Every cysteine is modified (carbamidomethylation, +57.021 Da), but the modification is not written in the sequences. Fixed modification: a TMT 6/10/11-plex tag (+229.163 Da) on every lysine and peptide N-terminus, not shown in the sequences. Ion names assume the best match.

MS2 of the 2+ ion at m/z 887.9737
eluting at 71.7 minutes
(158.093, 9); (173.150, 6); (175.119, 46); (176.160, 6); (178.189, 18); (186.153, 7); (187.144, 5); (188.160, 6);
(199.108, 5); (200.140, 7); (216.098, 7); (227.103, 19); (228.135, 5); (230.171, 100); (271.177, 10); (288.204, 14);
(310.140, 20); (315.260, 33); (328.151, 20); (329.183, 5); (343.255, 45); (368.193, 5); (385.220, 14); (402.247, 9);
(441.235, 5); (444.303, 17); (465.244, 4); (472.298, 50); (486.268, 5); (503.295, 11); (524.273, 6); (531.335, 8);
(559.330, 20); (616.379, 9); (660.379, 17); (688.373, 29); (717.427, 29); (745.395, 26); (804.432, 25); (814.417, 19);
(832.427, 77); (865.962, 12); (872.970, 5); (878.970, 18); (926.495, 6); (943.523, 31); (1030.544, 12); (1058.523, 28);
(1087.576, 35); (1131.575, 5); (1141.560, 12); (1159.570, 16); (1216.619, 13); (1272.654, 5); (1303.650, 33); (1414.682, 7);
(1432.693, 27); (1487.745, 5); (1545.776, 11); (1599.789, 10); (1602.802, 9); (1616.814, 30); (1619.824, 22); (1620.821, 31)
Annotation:
158.093	y1-NH3
175.119	y1
199.108	internal PE-CO
200.140	internal NL-CO
216.098	internal TN
227.103	internal PE
228.135	internal NL
230.171	tag ion
271.177	y2-NH3
288.204	y2
310.140	internal PET-H2O
315.260	a1
328.151	internal PET
329.183	internal LTN
343.255	b1
385.220	y3-NH3
402.247	y3
441.235	internal PETL
444.303	a2
472.298	b2
486.268	y4-NH3
503.295	y4
531.335	a3
559.330	b3
616.379	y5
660.379	a4
688.373	b4
717.427	y6
745.395	b5
804.432	a6
814.417	b6-H2O
832.427	b6
878.970	parent-H2O++
926.495	y8-NH3
943.523	y8
1058.523	b8
1087.576	y10
1131.575	a9
1141.560	b9-H2O
1159.570	b9
1216.619	y11
1272.654	b10
1303.650	y12
1414.682	y13-H2O
1432.693	y13
1487.745	b12
Interpretation: LESEGSPETLTNLR
Match probability: 99%
Mods: only the fixed ones; Molecular formula: C72[13C]4H128N19[15N]O28; Calculated monoisotopic mass: 1773.9311 Da; Mass error: +1.0 ppm; Matched intensity: 82%; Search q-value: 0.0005; Species: Homo sapiens; Observed mass: 1773.933 Da

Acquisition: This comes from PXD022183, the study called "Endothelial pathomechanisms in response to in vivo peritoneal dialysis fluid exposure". The sample was taken from Homo sapiens. The digesting enzyme was trypsin. Spectra were recorded on Q Exactive using HCD fragmentation.